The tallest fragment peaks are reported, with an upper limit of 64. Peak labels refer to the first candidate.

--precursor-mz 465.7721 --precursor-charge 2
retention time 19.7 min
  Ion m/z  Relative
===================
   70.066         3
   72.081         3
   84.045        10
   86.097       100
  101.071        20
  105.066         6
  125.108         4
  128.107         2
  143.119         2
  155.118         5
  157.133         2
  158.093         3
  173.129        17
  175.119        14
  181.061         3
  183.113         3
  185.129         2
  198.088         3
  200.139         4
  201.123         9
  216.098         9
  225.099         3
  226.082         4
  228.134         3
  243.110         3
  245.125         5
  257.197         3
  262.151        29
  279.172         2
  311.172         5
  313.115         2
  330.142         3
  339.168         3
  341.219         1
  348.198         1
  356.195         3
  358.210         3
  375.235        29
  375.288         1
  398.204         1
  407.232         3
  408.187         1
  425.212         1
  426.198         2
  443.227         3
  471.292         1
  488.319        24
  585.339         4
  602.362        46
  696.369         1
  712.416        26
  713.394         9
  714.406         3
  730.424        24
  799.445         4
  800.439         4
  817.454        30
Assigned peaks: imm L/I = 86.097 | y5 = 602.362 | y7 = 817.454 | y2 = 262.151 | y3 = 375.235 | y6-H2O = 712.416 | y4 = 488.319 | y6 = 730.424 | imm Q = 101.071 | a2 = 173.129 | y1 = 175.119 | imm Q-NH3 = 84.045 | y6-NH3 = 713.394 | internal SQ = 216.098 | b2 = 201.123 | b3-H2O = 311.172 | y2-NH3 = 245.125 | y5-NH3 = 585.339 | internal NL-CO = 200.139 | y7-H2O = 799.445 | b2-H2O = 183.113 | internal NL = 228.134 | b4 = 443.227 | y1-NH3 = 158.093 | y3-NH3 = 358.210 | internal SQ-H2O = 198.088 | internal SQN = 330.142 | internal QNL = 356.195 | internal QN = 243.110 | b4-NH3 = 426.198 | internal NLI = 341.219 | y4-NH3 = 471.292 | b4-H2O = 425.212
Peptide candidates: {"LSQNLISR": "99%"}
Formula: C39H71N13O13 | Calculated mass: 929.5294 Da | Precursor error: +0.2 ppm | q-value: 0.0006 | Measured neutral mass: 929.530 Da | Residues whose order the peaks leave open: none

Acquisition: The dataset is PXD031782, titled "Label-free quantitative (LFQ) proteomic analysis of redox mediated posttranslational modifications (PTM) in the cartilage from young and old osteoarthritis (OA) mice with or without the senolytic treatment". Taxon: Mus musculus. Cartilage digested with hyaluronidase and collagenase, sequential 1 M NaCl then guanidine HCl extraction, SDS-PAGE and trypsin digestion; label-free LC-MS/MS on Q Exactive HF with open search for oxidative PTMs. Recorded for this sample: strain: C57BL/6; material: knee joint cartilage; health: osteoarthritis (anterior cruciate ligament transection). Peptides were generated by digestion with trypsin. Data acquired on Q Exactive HF.